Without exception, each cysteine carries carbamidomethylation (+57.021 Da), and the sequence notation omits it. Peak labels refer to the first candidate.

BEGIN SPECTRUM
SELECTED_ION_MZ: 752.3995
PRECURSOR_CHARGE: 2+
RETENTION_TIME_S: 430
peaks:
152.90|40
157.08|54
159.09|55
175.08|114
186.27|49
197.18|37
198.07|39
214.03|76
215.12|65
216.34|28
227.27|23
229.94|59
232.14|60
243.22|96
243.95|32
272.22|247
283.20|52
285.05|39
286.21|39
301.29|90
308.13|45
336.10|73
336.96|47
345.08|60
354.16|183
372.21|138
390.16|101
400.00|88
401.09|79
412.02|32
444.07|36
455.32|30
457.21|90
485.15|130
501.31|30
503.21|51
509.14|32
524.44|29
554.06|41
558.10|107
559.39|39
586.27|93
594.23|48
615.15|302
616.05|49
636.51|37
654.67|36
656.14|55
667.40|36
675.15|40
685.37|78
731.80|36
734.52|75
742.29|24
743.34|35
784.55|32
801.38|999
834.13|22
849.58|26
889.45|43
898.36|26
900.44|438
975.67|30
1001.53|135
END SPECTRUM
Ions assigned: 272.22 y2 +PR | 457.21 y4 +GK | 615.15 y6 +GT | 801.38 y7 +W | 900.44 y8 +V | 1001.53 y9 +T | 232.14 b3 +SSG | 390.16 b5 +SA | 503.21 b6 +L | 889.45 b9 +TVW | 214.03 b3-18 | 372.21 b5-18 | 485.15 b6-18 | 586.27 b7-18 | 685.37 b8-18 | 175.08 y1 or b2 | 558.10 y10^2+ or y5 | 159.09 Imm-W | 616.05 y6 13C
What it could be: {"SSGSALTVWGTGKPR": "very strong, 99%"}
Monoisotopic mass: 1502.7841 Da
Error: +0.2 ppm

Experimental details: Digestion: trypsin. Acquisition was done on Orbitrap Fusion Lumos. Low-resolution MS/MS; allow 0.5 m/z on fragment masses.